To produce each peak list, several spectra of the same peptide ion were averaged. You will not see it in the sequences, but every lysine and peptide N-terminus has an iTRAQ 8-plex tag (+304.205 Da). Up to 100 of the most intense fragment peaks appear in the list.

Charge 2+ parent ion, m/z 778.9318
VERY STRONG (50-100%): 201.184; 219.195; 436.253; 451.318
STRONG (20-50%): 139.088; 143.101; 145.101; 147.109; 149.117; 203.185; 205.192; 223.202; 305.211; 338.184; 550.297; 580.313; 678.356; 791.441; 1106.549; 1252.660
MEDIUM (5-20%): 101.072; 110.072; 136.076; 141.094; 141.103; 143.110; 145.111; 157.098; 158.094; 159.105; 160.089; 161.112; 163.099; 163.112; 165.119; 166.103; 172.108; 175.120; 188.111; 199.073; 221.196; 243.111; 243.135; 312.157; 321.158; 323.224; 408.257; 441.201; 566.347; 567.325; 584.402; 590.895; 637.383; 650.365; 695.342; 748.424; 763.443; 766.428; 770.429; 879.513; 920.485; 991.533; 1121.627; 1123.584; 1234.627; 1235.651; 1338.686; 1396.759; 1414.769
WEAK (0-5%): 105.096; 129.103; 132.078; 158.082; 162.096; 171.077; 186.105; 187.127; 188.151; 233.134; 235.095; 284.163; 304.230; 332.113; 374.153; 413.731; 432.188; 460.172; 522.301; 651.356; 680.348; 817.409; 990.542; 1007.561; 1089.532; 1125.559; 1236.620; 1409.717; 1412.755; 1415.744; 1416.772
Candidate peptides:
  MNQIEADK (confident, 99%)
Mods: only the fixed ones
Taxon: Escherichia coli
Annotated peaks:
imm(Q) 101.072
intact tag 305.211
a1 408.257
b1 436.253
y1 451.318
a2 522.301
b2 550.297
y2 566.347
y3 637.383
a3 650.365
b3 678.356
y4-H2O 748.424
a4 763.443
y4 766.428
b4 791.441
y5 879.513
b5 920.485
y6-NH3 990.542
y6 1007.561
b7-NH3 1089.532
b7 1106.549

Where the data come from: The biological material was derived from Escherichia coli. The technique used to fragment the peptides was HCD.